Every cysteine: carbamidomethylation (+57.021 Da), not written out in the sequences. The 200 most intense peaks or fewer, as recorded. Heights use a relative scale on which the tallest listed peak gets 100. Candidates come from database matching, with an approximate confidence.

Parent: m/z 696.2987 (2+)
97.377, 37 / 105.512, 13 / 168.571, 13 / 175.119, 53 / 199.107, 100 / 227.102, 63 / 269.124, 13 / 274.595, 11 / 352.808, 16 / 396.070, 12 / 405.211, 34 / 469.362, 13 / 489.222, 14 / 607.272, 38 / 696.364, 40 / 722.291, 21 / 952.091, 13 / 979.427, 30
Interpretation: PEADGTVDSDTER
Confidence: 99%
Modifications: none; Formula: C54H86N16O27; Calculated mass: 1390.5848 Da; Intensity explained: 64%; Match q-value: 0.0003; Protein: Flagellar associated protein (CHLRE_12g536600v5, A0A2K3D574); Taxon: Chlamydomonas reinhardtii; Neutral mass: 1390.583 Da; Termini: one end was not made by the enzyme; Order taken from the database: P1-E2, A3-D4, G5-V7, S9-D10, T11-E12
Marked peaks:
y1: 175.119
y3: 405.211
y5: 607.272
y6: 722.291
y9: 979.427
b2: 227.102
a2: 199.107

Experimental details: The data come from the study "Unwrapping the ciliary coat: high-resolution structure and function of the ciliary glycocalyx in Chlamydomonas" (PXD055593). Species of origin: Chlamydomonas reinhardtii. Recorded for this sample: strain: M32; genotype: wild type; material: isolated cilia. The protease here was trypsin. The peptide ions were fragmented by HCD; the mass spectrometer was Q Exactive HF.